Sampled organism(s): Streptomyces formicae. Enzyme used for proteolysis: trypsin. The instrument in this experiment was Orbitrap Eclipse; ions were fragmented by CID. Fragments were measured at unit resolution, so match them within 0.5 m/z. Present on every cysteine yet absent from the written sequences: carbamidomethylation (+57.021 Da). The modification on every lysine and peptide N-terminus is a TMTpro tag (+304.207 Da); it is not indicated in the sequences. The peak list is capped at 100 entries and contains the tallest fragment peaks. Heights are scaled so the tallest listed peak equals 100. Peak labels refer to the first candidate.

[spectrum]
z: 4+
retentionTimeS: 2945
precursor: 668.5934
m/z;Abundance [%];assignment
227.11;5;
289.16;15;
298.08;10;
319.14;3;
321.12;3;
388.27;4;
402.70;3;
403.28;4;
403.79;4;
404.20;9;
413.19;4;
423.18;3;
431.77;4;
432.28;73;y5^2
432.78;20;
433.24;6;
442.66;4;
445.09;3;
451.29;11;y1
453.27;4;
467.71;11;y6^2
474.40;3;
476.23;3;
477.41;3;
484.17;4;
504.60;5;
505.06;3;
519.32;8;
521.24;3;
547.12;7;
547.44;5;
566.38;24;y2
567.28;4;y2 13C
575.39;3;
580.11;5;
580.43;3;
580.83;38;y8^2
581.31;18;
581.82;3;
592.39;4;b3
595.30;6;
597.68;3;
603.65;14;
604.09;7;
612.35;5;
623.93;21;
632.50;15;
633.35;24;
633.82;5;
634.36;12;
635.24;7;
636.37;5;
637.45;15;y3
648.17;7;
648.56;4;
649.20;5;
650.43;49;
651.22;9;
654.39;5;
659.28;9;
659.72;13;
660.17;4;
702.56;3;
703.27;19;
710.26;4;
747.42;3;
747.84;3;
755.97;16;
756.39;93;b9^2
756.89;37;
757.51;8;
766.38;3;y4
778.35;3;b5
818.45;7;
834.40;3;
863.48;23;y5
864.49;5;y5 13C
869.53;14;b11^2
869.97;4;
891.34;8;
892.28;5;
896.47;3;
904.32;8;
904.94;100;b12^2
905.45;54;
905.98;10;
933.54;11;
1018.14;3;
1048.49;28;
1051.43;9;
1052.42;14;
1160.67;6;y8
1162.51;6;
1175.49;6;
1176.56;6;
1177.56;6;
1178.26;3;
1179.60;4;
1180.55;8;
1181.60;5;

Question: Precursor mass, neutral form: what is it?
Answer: Neutral mass: 2670.344 Da; formula: (m/z − 1.00728) × 4.

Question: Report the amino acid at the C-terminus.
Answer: Lysine, i.e. K.

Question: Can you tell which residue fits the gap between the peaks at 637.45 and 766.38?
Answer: The gap comes to 128.93. The residue that fits is glutamate (E), residue mass 129.04.

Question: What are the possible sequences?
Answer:
1. GDDGEDKGEPEAPEADK (very high, 99%)

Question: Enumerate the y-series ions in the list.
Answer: y1, y2, y3, y4, y5, y6 and y8.

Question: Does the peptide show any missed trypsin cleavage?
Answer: 1 missed, following K7.

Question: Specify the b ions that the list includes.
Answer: b3, b5, b9, b11 and b12.